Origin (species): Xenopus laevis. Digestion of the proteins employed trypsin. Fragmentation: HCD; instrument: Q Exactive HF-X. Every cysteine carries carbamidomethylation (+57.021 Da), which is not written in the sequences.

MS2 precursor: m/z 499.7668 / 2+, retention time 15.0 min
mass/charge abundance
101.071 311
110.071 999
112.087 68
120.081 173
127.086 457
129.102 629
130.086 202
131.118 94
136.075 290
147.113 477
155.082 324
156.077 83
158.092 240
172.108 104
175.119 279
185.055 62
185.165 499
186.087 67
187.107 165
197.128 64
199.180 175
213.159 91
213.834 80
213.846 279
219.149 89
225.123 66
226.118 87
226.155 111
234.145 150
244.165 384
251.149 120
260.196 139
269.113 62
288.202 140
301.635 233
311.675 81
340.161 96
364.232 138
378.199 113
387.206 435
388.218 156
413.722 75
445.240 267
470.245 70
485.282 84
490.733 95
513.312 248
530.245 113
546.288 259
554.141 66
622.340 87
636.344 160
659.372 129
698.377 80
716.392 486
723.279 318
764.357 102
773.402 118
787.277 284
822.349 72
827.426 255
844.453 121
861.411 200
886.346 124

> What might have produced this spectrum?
{"GPQGLTGPSGK": "near certain"}

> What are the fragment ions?
Q immonium: 101.071
a2: 127.086
y1-H2O: 129.102
y1-NH3: 130.086
y1: 147.113
b2: 155.082
y2-NH3: 187.107
b4: 340.161
y4: 388.218
y9-H2O(2+): 413.722
y5: 445.240
y6: 546.288
y7: 659.372
y8-H2O: 698.377
y8: 716.392
y9-NH3: 827.426
y9: 844.453

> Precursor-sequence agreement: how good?
That is an error of -0.2 ppm, since the calculated m/z is 499.7669.

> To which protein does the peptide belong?
Fibrillar collagen NC1 domain-containing protein (XELAEV_18042426mg, A0A974H606), residues 632 to 642 (shared; other genes: 1).

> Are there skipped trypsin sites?
It has none.

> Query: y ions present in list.
y1, y4, y5, y6, y7, y8 and y9.